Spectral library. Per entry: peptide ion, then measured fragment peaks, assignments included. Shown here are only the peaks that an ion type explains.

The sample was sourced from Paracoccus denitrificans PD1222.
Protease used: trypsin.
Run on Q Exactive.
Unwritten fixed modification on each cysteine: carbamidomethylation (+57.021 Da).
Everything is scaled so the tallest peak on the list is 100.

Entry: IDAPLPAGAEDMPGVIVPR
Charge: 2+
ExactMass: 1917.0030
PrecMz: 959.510
msms:
- [141.102, 7.7, "AP-CO internal"]
- [169.097, 15.0, "AP internal"]
- [175.119, 3.4, "y1"]
- [183.149, 22.0, "PL-CO internal"]
- [201.123, 1.9, "a2"]
- [211.144, 15.9, "PL internal"]
- [226.119, 6.9, "PAG internal"]
- [229.119, 13.7, "b2"]
- [255.146, 1.9, "y2-NH3"]
- [272.172, 24.8, "y2"]
- [282.181, 6.7, "APL internal"]
- [284.124, 11.6, "DAP internal"]
- [297.155, 6.9, "PAGA internal"]
- [300.155, 14.4, "b3"]
- [369.214, 7.7, "a4"]
- [371.240, 14.8, "y3"]
- [379.196, 3.0, "b4-H2O"]
- [379.235, 3.4, "APLP internal"]
- [397.208, 34.5, "b4"]
- [426.199, 7.4, "PAGAE internal"]
- [482.298, 12.7, "a5"]
- [484.325, 9.0, "y4"]
- [510.293, 11.6, "b5"]
- [541.225, 9.4, "PAGAED internal"]
- [640.416, 2.4, "y6"]
- [678.382, 1.8, "b7"]
- [695.863, 2.3, "y14-H2O(2+)"]
- [704.867, 57.1, "y14(2+)"]
- [737.467, 36.7, "y7"]
- [761.412, 2.5, "y15(2+)"]
- [809.935, 6.7, "y16(2+)"]
- [845.455, 3.4, "y17(2+)"]
- [868.508, 25.7, "y8"]
- [983.535, 13.0, "y9"]
- [1112.578, 14.9, "y10"]
- [1183.614, 8.5, "y11"]
- [1240.637, 29.9, "y12"]
- [1311.675, 10.8, "y13"]
- [1390.713, 2.0, "y14-H2O"]
- [1391.712, 2.1, "y14-NH3"]
- [1408.727, 100.0, "y14"]
- [1521.809, 5.7, "y15"]
- [1618.871, 4.1, "y16"]
Certainty: high, 99%

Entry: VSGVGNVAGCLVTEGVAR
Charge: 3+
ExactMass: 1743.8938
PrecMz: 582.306
msms:
- [133.043, 10.7, "immonium C(cam)"]
- [159.113, 6.2, "a2"]
- [172.072, 4.7, "GN internal"]
- [175.119, 26.6, "y1"]
- [185.165, 18.2, "LV-CO internal"]
- [187.108, 9.1, "b2"]
- [201.124, 5.4, "VT internal"]
- [203.103, 6.0, "TE-CO internal"]
- [213.160, 7.8, "LV internal"]
- [226.119, 7.3, "b3-H2O"]
- [229.131, 6.1, "y2-NH3"]
- [231.099, 5.5, "TE internal"]
- [244.130, 5.2, "b3"]
- [246.156, 5.7, "y2"]
- [271.141, 6.1, "VGN internal"]
- [288.119, 4.1, "TEG internal"]
- [289.097, 4.9, "AGC internal"]
- [402.246, 44.4, "y4"]
- [496.252, 8.0, "b6-H2O"]
- [497.237, 10.4, "b6-NH3"]
- [514.265, 11.2, "b6"]
- [531.289, 28.8, "y5"]
- [596.309, 7.9, "b7-NH3"]
- [613.330, 8.5, "b7"]
- [632.337, 100.0, "y6"]
- [684.368, 3.9, "b8"]
- [731.406, 41.4, "y7"]
- [844.490, 13.7, "y8"]
- [884.398, 4.8, "b10-NH3"]
- [901.419, 11.0, "b10"]
- [1004.514, 4.9, "y9"]
- [1014.495, 6.0, "b11"]
- [1061.536, 12.5, "y10"]
- [1132.576, 5.8, "y11"]
Certainty: high, 99%

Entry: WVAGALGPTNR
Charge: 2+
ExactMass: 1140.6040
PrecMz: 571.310
msms:
- [86.097, 22.2, "immonium L/I"]
- [112.088, 1.2, "immonium R-NH3"]
- [127.087, 3.2, "GP-CO internal"]
- [155.081, 1.8, "GP internal"]
- [158.093, 1.3, "y1-NH3"]
- [159.092, 35.9, "immonium W"]
- [175.119, 10.9, "y1"]
- [200.103, 3.8, "AGA internal"]
- [228.134, 2.9, "VAG internal"]
- [258.160, 94.3, "a2"]
- [286.155, 22.9, "b2"]
- [299.171, 3.1, "VAGA internal"]
- [357.191, 4.0, "b3"]
- [470.236, 3.0, "y4-NH3"]
- [485.252, 1.4, "b5"]
- [487.264, 9.2, "y4"]
- [527.261, 3.7, "y5-NH3"]
- [544.284, 27.9, "y5"]
- [562.801, 2.8, "precursor-NH3(2+)"]
- [657.369, 20.0, "y6"]
- [728.403, 6.6, "y7"]
- [785.426, 29.7, "y8"]
- [839.435, 1.6, "y9-NH3"]
- [856.464, 100.0, "y9"]
- [955.532, 10.8, "y10"]
Certainty: high, 99%

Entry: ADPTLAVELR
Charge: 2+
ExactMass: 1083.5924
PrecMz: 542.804
msms:
- [84.045, 11.8, "immonium E-H2O"]
- [86.097, 78.5, "immonium L/I"]
- [102.055, 9.0, "immonium E"]
- [143.118, 6.8, "AV-CO internal"]
- [158.093, 7.7, "y1-NH3"]
- [159.077, 28.3, "a2"]
- [171.113, 62.2, "AV internal"]
- [175.119, 34.9, "y1"]
- [181.097, 45.2, "PT-H2O internal"]
- [185.128, 6.4, "LA internal"]
- [187.072, 26.0, "b2"]
- [187.144, 7.3, "TL-CO internal"]
- [197.129, 9.1, "TL-H2O internal"]
- [199.108, 60.1, "PT internal"]
- [215.139, 6.2, "TL internal"]
- [288.203, 40.5, "y2"]
- [294.181, 23.6, "y5(2+)"]
- [312.193, 11.4, "PTL internal"]
- [367.160, 10.0, "b4-H2O"]
- [383.229, 11.2, "PTLA internal"]
- [417.246, 18.6, "y3"]
- [449.772, 53.8, "y8(2+)"]
- [498.256, 6.4, "b5"]
- [516.315, 37.7, "y4"]
- [587.352, 100.0, "y5"]
- [700.437, 91.9, "y6"]
- [801.483, 66.3, "y7"]
- [880.519, 7.8, "y8-H2O"]
- [898.536, 27.5, "y8"]
Certainty: high, 99%